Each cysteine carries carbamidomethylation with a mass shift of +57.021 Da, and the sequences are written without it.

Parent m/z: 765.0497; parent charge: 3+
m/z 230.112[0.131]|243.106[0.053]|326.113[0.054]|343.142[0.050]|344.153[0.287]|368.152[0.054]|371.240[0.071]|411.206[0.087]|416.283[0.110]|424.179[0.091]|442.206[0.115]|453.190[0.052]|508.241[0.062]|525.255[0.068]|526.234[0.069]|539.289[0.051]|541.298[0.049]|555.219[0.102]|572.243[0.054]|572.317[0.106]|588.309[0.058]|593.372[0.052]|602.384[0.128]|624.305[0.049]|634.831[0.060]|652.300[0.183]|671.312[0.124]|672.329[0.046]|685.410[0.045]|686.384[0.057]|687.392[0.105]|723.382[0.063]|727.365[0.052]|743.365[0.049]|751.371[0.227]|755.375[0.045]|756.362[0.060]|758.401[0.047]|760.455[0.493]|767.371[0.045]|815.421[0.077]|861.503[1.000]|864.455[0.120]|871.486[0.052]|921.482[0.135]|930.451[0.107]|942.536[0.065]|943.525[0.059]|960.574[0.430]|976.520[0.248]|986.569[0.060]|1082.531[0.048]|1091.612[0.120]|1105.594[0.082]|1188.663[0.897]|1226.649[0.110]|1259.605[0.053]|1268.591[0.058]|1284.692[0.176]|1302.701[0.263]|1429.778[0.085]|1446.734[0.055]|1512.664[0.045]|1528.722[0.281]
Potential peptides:
1. HSLGQEVIGIGGSQDESEVPVR: fairly confident, 90%
Chemical formula: C96H157N29O36; Calculated mass: 2292.1346 Da; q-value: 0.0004; Organism: Mus musculus; Order taken from the database: H1-E6, I10-Q14, S17-V19, P20-R22
Interpreted peaks:
- 371.240: y3
- 686.384: y6
- 815.421: y7
- 930.451: y8
- 652.300: b6
- 751.371: b7
- 864.455: b8
- 921.482: b9
- 624.305: a6
- 723.382: a7

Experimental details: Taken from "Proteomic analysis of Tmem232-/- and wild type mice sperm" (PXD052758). Derived from Mus musculus. Recorded for this sample: material: sperm from caudal epididymis; time: 8 weeks old; multiplexed genotypes: Tmem232 knockout and wild type. Digestion was done with trypsin. Which instrument? timsTOF Pro. Charge deconvolution was applied to those fragments whose charge was readable.